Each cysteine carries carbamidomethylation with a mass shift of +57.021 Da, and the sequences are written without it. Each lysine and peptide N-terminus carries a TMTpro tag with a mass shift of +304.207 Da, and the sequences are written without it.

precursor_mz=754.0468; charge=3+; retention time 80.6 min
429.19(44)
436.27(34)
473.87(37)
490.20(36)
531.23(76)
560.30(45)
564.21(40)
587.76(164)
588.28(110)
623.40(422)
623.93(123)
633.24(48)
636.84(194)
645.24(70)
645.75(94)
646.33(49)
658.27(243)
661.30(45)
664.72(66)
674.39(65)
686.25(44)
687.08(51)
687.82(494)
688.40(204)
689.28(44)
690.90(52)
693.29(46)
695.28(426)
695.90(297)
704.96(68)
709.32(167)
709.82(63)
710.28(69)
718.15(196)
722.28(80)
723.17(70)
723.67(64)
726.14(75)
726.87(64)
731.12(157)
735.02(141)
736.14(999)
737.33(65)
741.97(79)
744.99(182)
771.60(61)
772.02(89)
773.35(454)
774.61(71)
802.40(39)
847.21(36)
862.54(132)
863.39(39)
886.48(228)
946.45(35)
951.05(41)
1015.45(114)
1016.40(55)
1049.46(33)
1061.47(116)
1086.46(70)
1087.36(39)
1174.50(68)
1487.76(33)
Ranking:
#1 ALADGDVDLAEIDPAEADR [0.90]
Modifications: only the fixed ones
Chemical formula: C89[13C]7H155N23[15N]2O37
Calculated mass: 2259.1191 Da
Precursor error: -0.2 ppm
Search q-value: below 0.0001
Protein: Oligopeptide ABC transporter, periplasmic oligopeptide-binding protein OppA (KY5_5209, A0A291QFD3)
Species: Streptomyces formicae
Ions assigned: 490.20 y4; 560.30 b3; 587.76 b9++; 623.40 b10++; 658.27 y6; 687.82 b11++; 773.35 y7; 886.48 y8 or y17++; 946.45 b7; 1015.45 y9; 1016.40 y9 M+1; 1061.47 b8; 1086.46 y10; 1087.36 y10 M+1; 1174.50 b9; 1487.76 b12

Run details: The sample was prepared from Streptomyces formicae. Sample conditions: material: whole-cell biomass; medium: SFM agar; time: 5 days growth. Enzyme: trypsin. Instrument used: Orbitrap Eclipse. Fragmentation used: CID. The fragment scans are low resolution (about ±0.5 m/z).